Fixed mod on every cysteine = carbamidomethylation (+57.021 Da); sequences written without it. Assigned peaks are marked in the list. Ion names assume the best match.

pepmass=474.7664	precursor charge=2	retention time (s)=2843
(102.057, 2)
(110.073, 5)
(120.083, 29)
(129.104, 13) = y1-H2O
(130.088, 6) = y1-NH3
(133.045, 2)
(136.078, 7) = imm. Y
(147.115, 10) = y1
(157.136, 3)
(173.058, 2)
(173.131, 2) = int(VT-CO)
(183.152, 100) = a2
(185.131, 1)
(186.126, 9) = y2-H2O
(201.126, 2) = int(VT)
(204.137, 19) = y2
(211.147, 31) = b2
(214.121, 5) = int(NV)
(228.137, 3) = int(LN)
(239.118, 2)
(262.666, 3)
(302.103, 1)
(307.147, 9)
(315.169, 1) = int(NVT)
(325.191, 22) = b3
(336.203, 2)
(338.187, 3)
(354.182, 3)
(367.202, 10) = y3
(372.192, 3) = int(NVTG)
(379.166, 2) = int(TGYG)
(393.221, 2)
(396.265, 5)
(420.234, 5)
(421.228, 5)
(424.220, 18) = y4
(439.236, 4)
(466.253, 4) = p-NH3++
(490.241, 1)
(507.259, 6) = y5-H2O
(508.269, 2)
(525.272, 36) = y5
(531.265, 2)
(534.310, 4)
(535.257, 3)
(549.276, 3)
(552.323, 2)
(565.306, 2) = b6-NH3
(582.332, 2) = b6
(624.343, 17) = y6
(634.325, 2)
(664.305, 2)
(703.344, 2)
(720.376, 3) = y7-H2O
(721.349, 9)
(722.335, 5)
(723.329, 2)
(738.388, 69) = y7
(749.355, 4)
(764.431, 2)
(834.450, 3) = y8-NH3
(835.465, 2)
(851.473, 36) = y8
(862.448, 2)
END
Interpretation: PLNVTGYGK
Assignment confidence: very strong
PTMs: none | Elemental formula: C43H69N11O13 | Calculated monoisotopic mass: 947.5076 Da | Matched intensity: 76% | Precursor neutral mass: 947.518 Da | Cleavage: one end was not made by the enzyme | Stretches of unproven order: none

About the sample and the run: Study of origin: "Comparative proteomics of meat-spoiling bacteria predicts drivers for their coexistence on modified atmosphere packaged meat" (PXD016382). The peptides result from digestion with trypsin. The fragmentation method was HCD, and the measurements were made on Q Exactive HF-X.